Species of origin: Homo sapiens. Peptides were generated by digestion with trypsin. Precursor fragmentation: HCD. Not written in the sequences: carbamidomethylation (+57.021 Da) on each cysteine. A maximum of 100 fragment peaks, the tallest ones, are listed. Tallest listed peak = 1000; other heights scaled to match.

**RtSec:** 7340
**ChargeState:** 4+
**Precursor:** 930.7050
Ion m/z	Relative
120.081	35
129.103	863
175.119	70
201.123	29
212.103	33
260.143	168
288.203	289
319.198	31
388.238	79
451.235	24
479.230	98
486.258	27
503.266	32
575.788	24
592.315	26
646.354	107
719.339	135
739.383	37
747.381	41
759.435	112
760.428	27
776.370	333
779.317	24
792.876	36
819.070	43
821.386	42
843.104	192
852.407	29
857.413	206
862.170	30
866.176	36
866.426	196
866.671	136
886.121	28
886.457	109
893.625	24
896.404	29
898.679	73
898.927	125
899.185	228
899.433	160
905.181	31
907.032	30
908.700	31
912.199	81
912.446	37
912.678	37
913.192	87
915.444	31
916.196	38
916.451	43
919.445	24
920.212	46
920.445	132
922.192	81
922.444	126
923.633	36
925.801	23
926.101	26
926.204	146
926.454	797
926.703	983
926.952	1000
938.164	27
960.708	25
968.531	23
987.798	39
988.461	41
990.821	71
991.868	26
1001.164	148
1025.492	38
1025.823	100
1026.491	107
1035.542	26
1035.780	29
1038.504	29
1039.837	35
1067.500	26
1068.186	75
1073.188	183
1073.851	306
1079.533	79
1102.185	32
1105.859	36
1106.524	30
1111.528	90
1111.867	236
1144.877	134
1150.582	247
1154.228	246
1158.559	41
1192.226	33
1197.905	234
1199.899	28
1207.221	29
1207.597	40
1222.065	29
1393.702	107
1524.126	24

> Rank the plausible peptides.
KMKDTDSEEEIREAFRVFDKDGNGYISAAELR [99%]

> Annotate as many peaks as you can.
precursor-NH3 4+ iso2 at 926.952, precursor-NH3 4+ iso1 at 926.703, precursor-NH3 4+ at 926.454, b19 3+ at 776.370, y2 at 288.203, y11 at 1150.582, y30 3+ at 1154.228, y29 3+ iso1 at 1111.867, y31 3+ at 1197.905, y31 4+ iso2 at 899.185, b21 3+ at 857.413, y22 3+ at 843.104, y28 3+ at 1073.188, b2 at 260.143, y31 4+ iso3 at 899.433, y26 3+ at 1001.164, precursor-H2O 4+ at 926.204, b6 at 719.339, b30 3+ at 1144.877, y31 4+ iso1 at 898.927, y7 at 759.435, y13 at 1393.702, y6 at 646.354, b26 3+ iso1 at 1025.823, y29 3+ at 1111.528, b3 at 388.238, y31 4+ at 898.679, y1 at 175.119, b20 3+ at 819.070, b25 3+ at 987.798, b26 3+ at 1025.492, immonium F at 120.081, b4 at 503.266, b15-H2O 2+ at 896.404, y23 3+ at 886.121